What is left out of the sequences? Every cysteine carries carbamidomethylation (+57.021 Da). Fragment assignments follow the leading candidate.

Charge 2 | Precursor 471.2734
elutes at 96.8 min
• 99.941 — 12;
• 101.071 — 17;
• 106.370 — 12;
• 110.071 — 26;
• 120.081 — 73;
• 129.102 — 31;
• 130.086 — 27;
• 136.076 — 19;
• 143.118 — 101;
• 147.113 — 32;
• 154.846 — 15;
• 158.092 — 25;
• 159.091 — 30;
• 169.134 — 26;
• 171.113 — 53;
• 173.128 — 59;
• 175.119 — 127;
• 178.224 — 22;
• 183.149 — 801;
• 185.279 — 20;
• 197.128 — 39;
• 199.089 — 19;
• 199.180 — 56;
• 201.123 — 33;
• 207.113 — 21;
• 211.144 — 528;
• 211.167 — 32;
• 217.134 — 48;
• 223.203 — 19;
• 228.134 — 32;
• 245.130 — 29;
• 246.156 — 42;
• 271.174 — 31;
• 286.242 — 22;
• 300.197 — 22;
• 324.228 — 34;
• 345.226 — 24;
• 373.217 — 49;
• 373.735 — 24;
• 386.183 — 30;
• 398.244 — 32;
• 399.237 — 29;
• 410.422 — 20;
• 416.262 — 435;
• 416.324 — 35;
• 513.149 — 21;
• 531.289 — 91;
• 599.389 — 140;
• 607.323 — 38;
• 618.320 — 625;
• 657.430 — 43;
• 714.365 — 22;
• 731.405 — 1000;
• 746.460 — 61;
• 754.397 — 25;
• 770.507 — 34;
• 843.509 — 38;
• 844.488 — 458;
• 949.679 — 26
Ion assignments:
175.119  y(1)
345.226  y(3)
416.262  y(4)
531.289  y(5)
618.320  y(6)
731.405  y(7)
844.488  y(8)
211.144  b(2)
324.228  b(3)
158.092  y(1)-NH3
271.174  y(2)-NH3
399.237  y(4)-NH3
183.149  a(2)
143.118  internal-GL-CO
171.113  internal-GL
173.128  internal-IS-CO
201.123  internal-IS
Peptide call: PLISDAGLR (99%)
Modifications: none | Chemical formula: C41H72N12O13 | Theoretical neutral mass: 940.5342 Da | Explained intensity: 76% | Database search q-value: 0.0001 | Peptide ends: one end was not made by the enzyme

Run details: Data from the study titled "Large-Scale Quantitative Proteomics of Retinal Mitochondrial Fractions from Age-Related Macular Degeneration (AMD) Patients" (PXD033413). Sampled organism(s): Homo sapiens. The digestion used trypsin. Recorded on Orbitrap Fusion Lumos.